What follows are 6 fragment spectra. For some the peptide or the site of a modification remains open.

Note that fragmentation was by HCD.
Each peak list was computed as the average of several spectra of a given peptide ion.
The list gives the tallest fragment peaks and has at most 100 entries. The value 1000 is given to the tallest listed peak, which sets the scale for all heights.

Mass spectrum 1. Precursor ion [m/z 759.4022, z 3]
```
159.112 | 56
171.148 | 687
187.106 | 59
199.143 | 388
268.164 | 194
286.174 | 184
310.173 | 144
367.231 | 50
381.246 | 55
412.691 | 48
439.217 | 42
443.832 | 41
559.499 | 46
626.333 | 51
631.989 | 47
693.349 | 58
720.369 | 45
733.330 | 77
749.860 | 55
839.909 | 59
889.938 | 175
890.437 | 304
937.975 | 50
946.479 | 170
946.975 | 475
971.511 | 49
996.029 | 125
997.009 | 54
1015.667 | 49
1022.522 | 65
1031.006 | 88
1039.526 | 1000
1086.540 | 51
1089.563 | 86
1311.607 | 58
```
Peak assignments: y17(2+) (1039.526), a2 (171.148), b2 (199.143), y14(2+) M+1 (890.437), b3-H2O (268.164), b3 (286.174), y14(2+) (889.938), y15(2+) (946.479), y2 (310.173), y16(2+) (996.029), y17-NH3(2+) (1031.006), y11(2+) (733.330), int VS (187.106), y17(3+) (693.349), int VS-CO (159.112), y15-NH3(2+) (937.975), b4-H2O (367.231), y3 (439.217)
Best candidate: VVSVLTVLH(+15.99)QDW(+15.99)LNGK(+15.99)EYK
Confidence: 90%

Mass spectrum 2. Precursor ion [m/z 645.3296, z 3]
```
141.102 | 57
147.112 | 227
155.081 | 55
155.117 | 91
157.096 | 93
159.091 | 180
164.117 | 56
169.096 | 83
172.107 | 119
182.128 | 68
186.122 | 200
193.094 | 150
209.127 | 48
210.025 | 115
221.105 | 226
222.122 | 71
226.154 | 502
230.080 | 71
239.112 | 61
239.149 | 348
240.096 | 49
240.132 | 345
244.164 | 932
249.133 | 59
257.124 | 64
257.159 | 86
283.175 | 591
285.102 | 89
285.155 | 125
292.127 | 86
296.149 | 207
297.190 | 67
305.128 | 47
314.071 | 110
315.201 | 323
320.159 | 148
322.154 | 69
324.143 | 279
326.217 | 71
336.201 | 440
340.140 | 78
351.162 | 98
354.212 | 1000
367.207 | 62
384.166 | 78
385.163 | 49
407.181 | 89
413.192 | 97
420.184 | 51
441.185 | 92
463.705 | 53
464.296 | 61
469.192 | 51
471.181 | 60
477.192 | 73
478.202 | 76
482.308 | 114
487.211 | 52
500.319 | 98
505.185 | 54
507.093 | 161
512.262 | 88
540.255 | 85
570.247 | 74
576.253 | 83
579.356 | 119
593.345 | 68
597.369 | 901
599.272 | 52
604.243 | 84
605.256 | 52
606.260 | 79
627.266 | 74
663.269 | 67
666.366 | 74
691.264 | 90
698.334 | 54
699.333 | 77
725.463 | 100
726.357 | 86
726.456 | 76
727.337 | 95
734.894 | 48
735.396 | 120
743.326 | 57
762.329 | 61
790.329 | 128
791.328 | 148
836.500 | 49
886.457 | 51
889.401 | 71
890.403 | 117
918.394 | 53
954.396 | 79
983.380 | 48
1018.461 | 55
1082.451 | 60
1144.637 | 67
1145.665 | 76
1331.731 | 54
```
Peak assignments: int QKP (354.212), y2 (244.164), y6 (597.369), int KPG (283.175), y2-H2O (226.154), y3 (315.201), y1 (147.112), imm. W (159.091), b3 (320.159), b6 (790.329), y7 (725.463), y5 (500.319), b2 (157.096), int GKA (257.159), b5-CH4SO (540.255), int WYQQ (606.260), int WYQ (478.202), y7 M+1 (726.456), b7-CH4SO (889.401), y3-H2O (297.190), y10 (1144.637), a6 (762.329), int M(+15.99)HW (471.181), int GYM(+15.99)H (505.185), int HWY (487.211), b9(2+) (605.256), int YQQ (420.184), y8-NH3 (836.500)
Best candidate: VGYM(+15.99)HWYQQKPGKAPK
Confidence: 55%
Competing matches: VGYMHW(+15.99)YQQKPGKAPK, probability 25%; VGYMH(+15.99)WYQQKPGKAPK, probability 15%
The doubt is over which residue is modified.

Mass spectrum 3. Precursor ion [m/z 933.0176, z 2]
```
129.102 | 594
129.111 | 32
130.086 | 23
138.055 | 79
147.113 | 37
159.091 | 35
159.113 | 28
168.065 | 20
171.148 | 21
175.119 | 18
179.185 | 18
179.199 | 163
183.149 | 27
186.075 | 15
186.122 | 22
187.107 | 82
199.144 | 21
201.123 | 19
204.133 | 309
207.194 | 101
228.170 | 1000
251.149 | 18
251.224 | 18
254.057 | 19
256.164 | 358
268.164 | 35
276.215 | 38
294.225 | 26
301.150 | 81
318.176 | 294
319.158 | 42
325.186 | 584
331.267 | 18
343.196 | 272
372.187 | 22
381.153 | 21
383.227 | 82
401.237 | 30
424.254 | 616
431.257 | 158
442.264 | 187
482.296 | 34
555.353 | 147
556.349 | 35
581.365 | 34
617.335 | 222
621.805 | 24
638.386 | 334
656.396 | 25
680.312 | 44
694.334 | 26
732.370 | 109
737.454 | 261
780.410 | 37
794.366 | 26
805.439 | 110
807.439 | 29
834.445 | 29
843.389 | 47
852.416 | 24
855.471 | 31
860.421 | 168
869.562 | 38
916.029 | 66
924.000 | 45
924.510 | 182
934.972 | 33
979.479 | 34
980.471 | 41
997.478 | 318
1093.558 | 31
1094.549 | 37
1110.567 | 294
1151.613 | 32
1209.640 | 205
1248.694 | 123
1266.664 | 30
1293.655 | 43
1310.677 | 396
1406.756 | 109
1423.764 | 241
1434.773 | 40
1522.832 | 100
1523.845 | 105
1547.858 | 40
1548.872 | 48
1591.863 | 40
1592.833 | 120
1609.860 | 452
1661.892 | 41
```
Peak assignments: a2 (228.170), b4-H2O (424.254), a1 (129.102), b3-H2O (325.186), y14 (1609.860), y11 (1310.677), b2 (256.164), b6-H2O (638.386), y8 (997.478), y2 (204.133), y9 (1110.567), y3 (318.176), b3 (343.196), b7-H2O (737.454), y12 (1423.764), y5 (617.335), y10 (1209.640), b4 (442.264), prec-NH3(2+) (924.510), y7 (860.421), y4 (431.257), b5 (555.353), b11 (1248.694), y14-NH3 (1592.833), y14(2+) (805.439), y6 (732.370), y12-NH3 (1406.756), y13 M+1 (1523.845), y13 (1522.832), y2-NH3 (187.107), y3-NH3 (301.150), b13 M+1 (1548.872), y7-NH3 (843.389), prec-H2O(2+) (924.000), y11-NH3 (1293.655), y8-NH3 (980.471), b14 (1661.892), b12 (1434.773), b13 (1547.858), y14-H2O (1591.863), y1 (147.113), imm. W (159.091), b5 M+1 (556.349), y8-H2O (979.479), int SVLT (401.237), b6 (656.396), y1-NH3 (130.086), y2-H2O (186.122), int HQD (381.153), int TV (201.123), int LH (251.149)
Best candidate: V(+57.02)VSVLTVLHQDWLNGK
Confidence: 99%

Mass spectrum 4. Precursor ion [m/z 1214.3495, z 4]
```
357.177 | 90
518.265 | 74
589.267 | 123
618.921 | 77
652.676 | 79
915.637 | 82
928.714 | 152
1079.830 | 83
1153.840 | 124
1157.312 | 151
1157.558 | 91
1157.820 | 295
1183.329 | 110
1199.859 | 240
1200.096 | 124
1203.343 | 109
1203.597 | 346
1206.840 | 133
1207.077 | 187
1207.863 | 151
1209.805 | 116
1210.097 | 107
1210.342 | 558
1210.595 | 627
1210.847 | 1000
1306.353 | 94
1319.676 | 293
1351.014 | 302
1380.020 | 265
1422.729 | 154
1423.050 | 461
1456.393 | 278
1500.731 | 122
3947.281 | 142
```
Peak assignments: prec-NH3(4+) M+3 (1210.847), prec-NH3(4+) M+2 (1210.595), prec-NH3(4+) M+1 (1210.342), y39(3+) M+1 (1423.050), y21(2+) (1203.597), y37(3+) (1351.014), y42(4+) M+2 (1157.820), y40(3+) (1456.393), y38(3+) (1380.020), y39(3+) (1422.729), y42(4+) (1157.312), b5 (589.267), prec-NH3(4+) (1210.097), y42(4+) M+1 (1157.558), b3 (357.177)
Best candidate: DIQMTQSPSTLSASVGDRVTITC(+57.02)SASSRVGYMHWYQQKPGKAPK
Confidence: 60%
Competing matches: other, probability 40%

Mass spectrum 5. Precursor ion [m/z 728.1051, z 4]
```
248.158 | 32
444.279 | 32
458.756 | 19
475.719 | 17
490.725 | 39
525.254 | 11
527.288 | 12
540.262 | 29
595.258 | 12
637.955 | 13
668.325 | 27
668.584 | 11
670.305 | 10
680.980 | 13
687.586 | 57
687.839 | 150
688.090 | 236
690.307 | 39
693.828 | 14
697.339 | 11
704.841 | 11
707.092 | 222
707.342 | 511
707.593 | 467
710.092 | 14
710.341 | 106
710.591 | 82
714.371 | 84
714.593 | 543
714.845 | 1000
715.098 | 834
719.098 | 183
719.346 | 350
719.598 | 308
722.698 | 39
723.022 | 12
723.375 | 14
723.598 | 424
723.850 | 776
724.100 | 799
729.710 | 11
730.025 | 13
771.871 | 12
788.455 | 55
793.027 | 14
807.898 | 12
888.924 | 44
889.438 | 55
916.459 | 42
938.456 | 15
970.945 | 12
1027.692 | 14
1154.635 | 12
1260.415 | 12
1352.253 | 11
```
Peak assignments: prec-NH3(4+) M+1 (724.100), prec-NH3(4+) (723.850), prec-H2O(4+) (723.598), y23(4+) (710.341), y19(3+) (714.371), y23(4+) M+1 (710.591), y8 (788.455), y16(2+) M+1 (889.438), y16(2+) (888.924), y4 (444.279), y2 (248.158), y9(2+) (458.756), y17(2+) (938.456), y10(2+) (527.288), y14(2+) (771.871), y11 (1154.635)
Best candidate: ADYEK(+162.05)HKVYAC(+57.02)EVTHQGLSSPVTK
Confidence: 55%
Competing matches: ADYEKHK(+162.05)VYAC(+57.02)EVTHQGLSSPVTK, probability 35%
The doubt is over which residue is modified.

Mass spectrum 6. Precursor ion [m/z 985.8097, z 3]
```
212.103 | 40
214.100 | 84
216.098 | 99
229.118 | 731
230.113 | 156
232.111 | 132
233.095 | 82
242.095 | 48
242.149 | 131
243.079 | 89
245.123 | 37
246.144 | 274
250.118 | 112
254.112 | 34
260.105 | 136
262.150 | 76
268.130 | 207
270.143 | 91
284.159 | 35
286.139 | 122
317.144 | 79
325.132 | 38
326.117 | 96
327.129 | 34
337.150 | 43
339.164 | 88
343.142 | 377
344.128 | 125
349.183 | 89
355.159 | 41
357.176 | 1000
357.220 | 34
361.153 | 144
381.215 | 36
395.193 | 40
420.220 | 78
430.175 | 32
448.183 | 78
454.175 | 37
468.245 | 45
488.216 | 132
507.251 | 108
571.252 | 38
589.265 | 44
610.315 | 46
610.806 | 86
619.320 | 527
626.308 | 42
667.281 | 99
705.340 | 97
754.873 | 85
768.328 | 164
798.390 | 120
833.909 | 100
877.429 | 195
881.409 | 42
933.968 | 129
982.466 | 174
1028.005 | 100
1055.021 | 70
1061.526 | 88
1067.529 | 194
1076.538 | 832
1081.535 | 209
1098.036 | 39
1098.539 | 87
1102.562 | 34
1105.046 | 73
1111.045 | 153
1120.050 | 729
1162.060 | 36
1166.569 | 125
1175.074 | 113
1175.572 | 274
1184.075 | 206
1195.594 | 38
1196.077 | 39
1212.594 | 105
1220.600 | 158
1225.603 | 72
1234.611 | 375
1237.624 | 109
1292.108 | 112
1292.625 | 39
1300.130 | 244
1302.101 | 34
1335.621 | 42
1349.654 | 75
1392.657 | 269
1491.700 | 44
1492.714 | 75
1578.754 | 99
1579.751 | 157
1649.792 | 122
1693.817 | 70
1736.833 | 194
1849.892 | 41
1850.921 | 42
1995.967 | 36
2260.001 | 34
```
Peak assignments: b3 (357.176), y21(2+) (1076.538), b2 (229.118), y22(2+) (1120.050), y11(2+) (619.320), int QMT-H2O (343.142), y24(2+) (1234.611), y23-NH3(2+) (1175.572), y13-NH3 (1392.657), y25(2+) (1300.130), y10 (1081.535), int PST-H2O (268.130), y23(2+) (1184.075), y17(2+) (877.429), y17-NH3 (1736.833), y21-H2O(2+) (1067.529), y9 (982.466), y7 (768.328), y11-NH3 (1220.600), y15-NH3 M+1 (1579.751), int TQ (230.113), y22-H2O(2+) (1111.045), int QMT (361.153), int QM (260.105), int QM-CO (232.111), b4 (488.216), int IQ (242.149), y18(2+) (933.968), int PST (286.139), y16-NH3 (1649.792), y15(2+) (798.390), y23-H2O(2+) (1175.074), y11 (1237.624), y5 (507.251), y16(2+) (833.909), y20(2+) (1028.005), y15-NH3 (1578.754), int QS (216.098), y6 (667.281), y13(2+) (705.340), y3 (349.183), b3-H2O (339.164), y11-NH3(2+) (610.806), y14(2+) (754.873), int MT (233.095), int TQS (317.144), int MTQS (448.183), y4 (420.220), y2 (262.150), y14-NH3 M+1 (1492.714), y24-H2O(2+) (1225.603), y11-H2O(2+) (610.315), y14-NH3 (1491.700), b5 (589.265), y8 (881.409), y18-NH3 M+1 (1850.921), y12-NH3 (1335.621), y18-NH3 (1849.892), int TQ-H2O (212.103), b5-H2O (571.252), y2-NH3 (245.123), int RVT (357.220)
Best candidate: DIQMTQSPSTLSASVGDRVTITC(+57.02)SASSR
Confidence: 99%